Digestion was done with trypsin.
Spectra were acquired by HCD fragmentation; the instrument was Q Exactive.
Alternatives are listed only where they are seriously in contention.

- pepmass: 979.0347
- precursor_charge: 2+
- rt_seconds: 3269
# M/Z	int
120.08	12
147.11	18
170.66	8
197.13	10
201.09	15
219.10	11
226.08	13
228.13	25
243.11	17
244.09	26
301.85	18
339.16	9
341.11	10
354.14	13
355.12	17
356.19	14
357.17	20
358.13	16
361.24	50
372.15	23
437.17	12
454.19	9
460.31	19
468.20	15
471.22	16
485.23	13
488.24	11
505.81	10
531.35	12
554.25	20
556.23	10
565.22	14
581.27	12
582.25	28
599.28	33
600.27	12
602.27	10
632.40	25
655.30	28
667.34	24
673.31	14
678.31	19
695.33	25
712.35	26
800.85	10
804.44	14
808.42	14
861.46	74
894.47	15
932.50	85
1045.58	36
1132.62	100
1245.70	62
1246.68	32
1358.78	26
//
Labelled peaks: 147.11 y(1) | 361.24 y(3) | 460.31 y(4) | 531.35 y(5) | 632.40 y(6) | 804.44 y(8) | 861.46 y(9) | 932.50 y(10) | 1045.58 y(11) | 1132.62 y(12) | 1245.70 y(13) | 1358.78 y(14) | 228.13 b(2) | 356.19 b(3) | 471.22 b(4) | 599.28 b(5) | 712.35 b(6) | 339.16 b(3)-NH3 | 454.19 b(4)-NH3 | 581.27 b(5)-H2O | 582.25 b(5)-NH3 | 695.33 b(6)-NH3 | 808.42 b(7)-NH3 | 894.47 b(8)-H2O | 243.11 internal NQ | 244.09 internal QD | 357.17 internal DQL | 358.13 internal NQD | 372.15 internal QDQ | 485.23 internal QDQL
Putative peptide: LNQDQLLSLAGGDTAVTIK
P(correct): 0.99
Modified residues: none; Mass error: +1.1 ppm; Measured neutral mass: 1956.055 Da